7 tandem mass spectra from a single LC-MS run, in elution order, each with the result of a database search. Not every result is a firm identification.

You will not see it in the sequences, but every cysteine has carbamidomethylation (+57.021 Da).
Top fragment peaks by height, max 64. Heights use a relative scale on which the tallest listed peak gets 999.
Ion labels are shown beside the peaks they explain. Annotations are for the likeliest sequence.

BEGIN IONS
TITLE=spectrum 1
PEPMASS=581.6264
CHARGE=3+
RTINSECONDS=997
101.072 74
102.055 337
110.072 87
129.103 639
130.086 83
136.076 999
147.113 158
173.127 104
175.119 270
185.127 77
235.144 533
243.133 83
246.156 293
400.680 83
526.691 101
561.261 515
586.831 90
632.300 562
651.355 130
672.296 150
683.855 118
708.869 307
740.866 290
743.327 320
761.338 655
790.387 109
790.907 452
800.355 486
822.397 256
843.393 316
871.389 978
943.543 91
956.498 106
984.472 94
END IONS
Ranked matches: no confident match
Precursor neutral mass: 1741.857 Da
Several fragments fit a peptide of similar m/z: RQEEEAGALEAGEEAR [z=3] - y1+ (175.119), y2+ (246.156), y5+ (561.261), y6+ (632.300), b5+ (672.296), b6+ (743.327), y7+ (761.338), b7+ (800.355), b8+ (871.389), b9+ (984.472)

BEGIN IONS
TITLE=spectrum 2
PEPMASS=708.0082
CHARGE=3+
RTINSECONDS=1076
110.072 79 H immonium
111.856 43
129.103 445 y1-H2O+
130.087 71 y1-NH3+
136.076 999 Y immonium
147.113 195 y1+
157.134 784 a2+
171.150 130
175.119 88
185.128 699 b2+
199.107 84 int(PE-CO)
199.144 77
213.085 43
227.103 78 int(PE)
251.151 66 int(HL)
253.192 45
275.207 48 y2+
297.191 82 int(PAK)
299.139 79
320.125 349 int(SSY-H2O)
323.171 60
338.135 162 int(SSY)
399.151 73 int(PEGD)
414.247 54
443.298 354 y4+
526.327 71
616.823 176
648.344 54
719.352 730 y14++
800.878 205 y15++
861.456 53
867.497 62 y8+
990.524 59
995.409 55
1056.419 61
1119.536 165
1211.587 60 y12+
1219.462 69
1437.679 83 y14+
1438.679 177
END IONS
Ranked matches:
- IASSYYPEGDGDSSHLPAKK, 0.90
Theoretical neutral mass: 2121.0015 Da
Taxon: Homo sapiens
Precursor neutral mass: 2121.003 Da
Residues whose order the peaks leave open: I1-A2, S3-Y5, P7-E8, G9-D12, S13-L16, P17-A18

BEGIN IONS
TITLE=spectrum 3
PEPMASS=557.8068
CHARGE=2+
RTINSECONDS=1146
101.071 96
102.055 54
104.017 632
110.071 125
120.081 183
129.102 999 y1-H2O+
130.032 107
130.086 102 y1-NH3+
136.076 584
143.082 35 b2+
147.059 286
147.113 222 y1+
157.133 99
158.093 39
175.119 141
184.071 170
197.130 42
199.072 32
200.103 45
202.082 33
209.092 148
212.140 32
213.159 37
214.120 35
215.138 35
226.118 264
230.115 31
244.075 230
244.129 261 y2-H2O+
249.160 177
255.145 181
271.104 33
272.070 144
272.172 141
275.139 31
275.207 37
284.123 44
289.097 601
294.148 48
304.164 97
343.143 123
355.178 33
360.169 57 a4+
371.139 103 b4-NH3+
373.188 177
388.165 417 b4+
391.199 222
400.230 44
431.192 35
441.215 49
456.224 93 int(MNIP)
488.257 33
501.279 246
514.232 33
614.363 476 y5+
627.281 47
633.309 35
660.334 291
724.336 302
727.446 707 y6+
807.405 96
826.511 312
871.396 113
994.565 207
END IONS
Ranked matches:
- AAMNIPRVDK, 0.55
Precursor neutral mass: 1113.599 Da
Likely interfering peptide: DKFPGEFM[+15.9949]K [z=2] - y2+ (294.148), b3+ (391.199), y3+ (441.215), y5+ (627.281), y6+ (724.336), y7+ (871.396)

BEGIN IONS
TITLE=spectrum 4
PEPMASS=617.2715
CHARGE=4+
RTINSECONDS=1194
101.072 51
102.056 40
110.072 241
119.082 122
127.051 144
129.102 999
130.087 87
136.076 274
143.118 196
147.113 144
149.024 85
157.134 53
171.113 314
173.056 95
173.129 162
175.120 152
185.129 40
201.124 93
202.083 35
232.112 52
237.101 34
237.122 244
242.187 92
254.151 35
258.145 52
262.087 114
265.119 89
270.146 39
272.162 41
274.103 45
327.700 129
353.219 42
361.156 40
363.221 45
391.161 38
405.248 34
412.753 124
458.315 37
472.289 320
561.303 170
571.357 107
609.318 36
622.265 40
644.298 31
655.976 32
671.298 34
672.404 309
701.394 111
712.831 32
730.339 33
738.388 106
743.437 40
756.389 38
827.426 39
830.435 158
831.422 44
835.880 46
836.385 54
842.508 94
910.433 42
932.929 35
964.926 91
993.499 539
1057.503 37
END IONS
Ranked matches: not identified
Precursor neutral mass: 2465.057 Da

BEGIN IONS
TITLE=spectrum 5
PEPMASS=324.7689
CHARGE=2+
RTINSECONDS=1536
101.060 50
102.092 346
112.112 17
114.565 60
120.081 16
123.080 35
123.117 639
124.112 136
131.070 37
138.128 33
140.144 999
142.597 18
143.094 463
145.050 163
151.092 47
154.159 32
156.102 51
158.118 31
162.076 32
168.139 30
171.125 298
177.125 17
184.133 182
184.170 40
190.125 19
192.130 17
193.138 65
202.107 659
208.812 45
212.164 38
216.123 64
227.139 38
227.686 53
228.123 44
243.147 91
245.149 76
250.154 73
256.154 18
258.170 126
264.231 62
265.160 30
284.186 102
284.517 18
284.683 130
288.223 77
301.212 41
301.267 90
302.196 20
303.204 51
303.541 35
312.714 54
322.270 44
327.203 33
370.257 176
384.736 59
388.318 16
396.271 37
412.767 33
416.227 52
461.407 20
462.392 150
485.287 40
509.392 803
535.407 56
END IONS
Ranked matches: unassigned
Precursor neutral mass: 647.523 Da

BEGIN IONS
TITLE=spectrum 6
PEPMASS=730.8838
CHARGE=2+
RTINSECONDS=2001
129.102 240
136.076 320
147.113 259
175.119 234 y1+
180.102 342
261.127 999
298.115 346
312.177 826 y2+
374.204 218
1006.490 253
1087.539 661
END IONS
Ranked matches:
- KCFVFDRPVHR, 0.25
- M[+15.9949]LISAASPDIRDR, 0.15
More than one sequence is compatible with the scan.
Precursor neutral mass: 1459.753 Da

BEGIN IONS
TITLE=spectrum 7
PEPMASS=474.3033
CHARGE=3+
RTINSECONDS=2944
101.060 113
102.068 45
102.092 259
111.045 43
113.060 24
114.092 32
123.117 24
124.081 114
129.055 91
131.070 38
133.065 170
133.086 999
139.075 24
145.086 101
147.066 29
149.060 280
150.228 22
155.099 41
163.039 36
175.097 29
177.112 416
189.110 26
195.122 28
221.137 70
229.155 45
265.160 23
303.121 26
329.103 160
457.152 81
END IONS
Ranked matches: no reliable match
Precursor neutral mass: 1419.888 Da

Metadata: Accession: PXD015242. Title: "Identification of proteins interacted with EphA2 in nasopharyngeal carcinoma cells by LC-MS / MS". Sample source (organism): Homo sapiens. Conditions of this sample: strain: 5-8F nasopharyngeal carcinoma cell line; material: cell lysate; health: nasopharyngeal carcinoma; extract: anti-EphA2 co-immunoprecipitate, SDS-PAGE in-gel tryptic digest. The sample was digested using trypsin. Instrument: Q Exactive; fragmentation: HCD.